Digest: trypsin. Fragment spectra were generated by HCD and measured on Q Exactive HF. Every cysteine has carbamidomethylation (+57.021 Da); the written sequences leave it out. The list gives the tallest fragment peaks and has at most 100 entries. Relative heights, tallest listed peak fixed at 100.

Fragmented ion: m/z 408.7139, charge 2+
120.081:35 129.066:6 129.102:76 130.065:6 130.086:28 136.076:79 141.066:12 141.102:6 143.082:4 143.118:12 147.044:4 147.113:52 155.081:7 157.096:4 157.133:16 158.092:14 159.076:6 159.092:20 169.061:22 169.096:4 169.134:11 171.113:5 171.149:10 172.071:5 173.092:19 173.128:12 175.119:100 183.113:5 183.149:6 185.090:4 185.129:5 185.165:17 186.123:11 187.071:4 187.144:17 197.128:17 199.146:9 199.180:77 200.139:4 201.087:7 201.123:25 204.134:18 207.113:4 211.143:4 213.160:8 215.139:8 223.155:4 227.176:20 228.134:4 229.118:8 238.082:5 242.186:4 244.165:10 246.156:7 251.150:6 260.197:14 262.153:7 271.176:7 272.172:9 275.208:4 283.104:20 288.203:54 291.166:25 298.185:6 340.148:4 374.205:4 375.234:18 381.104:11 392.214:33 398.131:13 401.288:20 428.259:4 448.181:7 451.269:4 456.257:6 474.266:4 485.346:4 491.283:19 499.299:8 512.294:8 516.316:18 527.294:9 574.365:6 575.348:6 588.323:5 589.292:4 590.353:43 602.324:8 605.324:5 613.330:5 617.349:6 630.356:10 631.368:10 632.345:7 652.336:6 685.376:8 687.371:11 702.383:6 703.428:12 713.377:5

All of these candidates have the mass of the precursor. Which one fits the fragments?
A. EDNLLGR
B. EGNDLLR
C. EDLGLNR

EGNDLLR, candidate B.

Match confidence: high, 99%
Marked peaks: 175.12: y1 | 288.20: y2 | 169.06: b2-H2O | 283.10: b3-H2O | 401.29: y3 | 516.32: y4 | 158.09: y1-NH3 | 398.13: b4-H2O | 687.37: y6 | 630.36: y5 | 271.18: y2-NH3 | 159.08: a2 | 613.33: y5-NH3 | 187.07: b2